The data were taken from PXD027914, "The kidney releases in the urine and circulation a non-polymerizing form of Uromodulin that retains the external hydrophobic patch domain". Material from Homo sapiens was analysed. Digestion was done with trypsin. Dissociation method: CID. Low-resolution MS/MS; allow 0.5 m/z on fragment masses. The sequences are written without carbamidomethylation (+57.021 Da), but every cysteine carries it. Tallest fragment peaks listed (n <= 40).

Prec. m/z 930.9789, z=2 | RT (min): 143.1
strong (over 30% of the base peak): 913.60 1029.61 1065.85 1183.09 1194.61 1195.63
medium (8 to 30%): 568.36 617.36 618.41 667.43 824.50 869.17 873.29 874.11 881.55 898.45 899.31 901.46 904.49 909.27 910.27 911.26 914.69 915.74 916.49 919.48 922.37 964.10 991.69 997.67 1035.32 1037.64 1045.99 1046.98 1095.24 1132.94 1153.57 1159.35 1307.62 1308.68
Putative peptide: VPDLELPSWLTTGNYR
Estimated probability: 65%
Lower-ranked matches: anything else 35%
Neutral mass: 1859.943 Da
Annotation:
b6: 667.43
y7: 824.50
y15 2+: 881.55
b9: 1037.64
y10: 1194.61
y10 iso1: 1195.63
y11: 1307.62
y11 iso1: 1308.68